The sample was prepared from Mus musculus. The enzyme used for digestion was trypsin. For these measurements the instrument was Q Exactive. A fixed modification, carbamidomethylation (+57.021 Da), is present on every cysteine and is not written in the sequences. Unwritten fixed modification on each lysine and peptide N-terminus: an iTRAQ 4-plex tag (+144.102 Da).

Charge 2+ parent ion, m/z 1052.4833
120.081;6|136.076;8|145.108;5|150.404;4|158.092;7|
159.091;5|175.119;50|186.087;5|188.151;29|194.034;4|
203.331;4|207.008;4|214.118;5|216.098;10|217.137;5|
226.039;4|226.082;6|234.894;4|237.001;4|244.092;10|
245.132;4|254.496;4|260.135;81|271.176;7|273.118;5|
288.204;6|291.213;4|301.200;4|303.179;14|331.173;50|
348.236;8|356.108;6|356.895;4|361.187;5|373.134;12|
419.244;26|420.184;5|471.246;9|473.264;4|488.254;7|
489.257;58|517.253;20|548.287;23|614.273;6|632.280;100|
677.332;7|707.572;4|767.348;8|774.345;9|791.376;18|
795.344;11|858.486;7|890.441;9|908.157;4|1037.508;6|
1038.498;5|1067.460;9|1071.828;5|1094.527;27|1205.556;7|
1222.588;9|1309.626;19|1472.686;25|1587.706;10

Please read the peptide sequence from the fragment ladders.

At charge 2+, a precursor m/z of 1052.4833 gives a neutral mass of 2102.952 Da.

Stepping through the y ions from the C-terminus, beginning from water plus a proton (19.018):
y1 175.119: +156.101 = R
y2 288.204: +113.085 = L/I
y3 419.244: +131.040 = M
y4 548.287: +129.043 = E
y5 677.332: +129.045 = E
y6 791.376: +114.044 = N
y7 890.441: +99.065 = V
y8 1037.508: +147.067 = F
y9 1094.527: +57.019 = G
y10 1222.588: +128.061 = Q
y11 1309.626: +87.038 = S
y12 1472.686: +163.060 = Y
y13 1587.706: +115.020 = D
From the end of the y ladder to the whole peptide (MH+): 516.25 = maybe W + W, after taking off the terminal +144.10

b series (read from the N-terminus; start 1.007, a proton):
b1 260.135: +259.128 = D with the terminal +144.10
b2 331.173: +71.038 = A
b3 517.253: +186.080 = W
b4 632.280: +115.027 = D
b5 795.344: +163.064 = Y
b ion 1067.460: +272.116 = a stretch of undetermined residues

The peptide comes out as DAWDYSQGFVNEEMIR, calculated mass 2102.949 Da. Telling L from I takes more than these masses.

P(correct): 99%
Assignments: 632.28 [b4], 260.14 [b1], 489.26 [a3], 331.17 [b2], 175.12 [y1], 1094.53 [y9], 419.24 [y3], 1472.69 [y12], 548.29 [y4], 517.25 [b3], 1309.63 [y11], 791.38 [y6], 303.18 [a2], 373.13 [int. NEE], 795.34 [b5], 1587.71 [y13], 216.10 [int. SQ], 244.09 [int. NE], 1067.46 [b8], 1222.59 [y10], 774.35 [y6-NH3], 890.44 [y7], 136.08 [immonium Y], 767.35 [a5], 158.09 [y1-NH3], 1205.56 [y10-NH3], 677.33 [y5], 271.18 [y2-NH3], 1037.51 [y8], 614.27 [b4-H2O], 288.20 [y2], 226.08 [int. NE-H2O], 120.08 [immonium F], 217.14 [int. MI-CO], 159.09 [immonium W], 214.12 [int. VN], 273.12 [int. SQG], 186.09 [int. QG], 361.19 [int. FVN], 145.11 [tag ion], 245.13 [int. MI]